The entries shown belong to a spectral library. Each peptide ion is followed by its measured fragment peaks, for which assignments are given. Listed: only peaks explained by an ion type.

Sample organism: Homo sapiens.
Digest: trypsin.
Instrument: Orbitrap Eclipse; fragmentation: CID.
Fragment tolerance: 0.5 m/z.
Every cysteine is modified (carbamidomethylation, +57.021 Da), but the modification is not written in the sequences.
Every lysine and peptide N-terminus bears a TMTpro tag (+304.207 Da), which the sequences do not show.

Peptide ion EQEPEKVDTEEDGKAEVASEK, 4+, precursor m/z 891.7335
451.3	13	y1
667.4	22	y3
675.4	16	b6++
691.4	25	b3
724.8	14	b7++
738.4	28	y4
764.1	100	y9++
782.5	74	b8++
837.5	21	y5
843.2	22	b14+++
867.1	29	b15+++
958.8	52	y18+++
962.2	11	b11++
966.6	50	y6
995.7	16	b19+++ or y19-H2O+++
1000.9	39	y13++
1019.6	81	b12++
1037.5	10	y7
1044.5	12	y20+++
1058.7	20	y14++
Posterior probability: 99%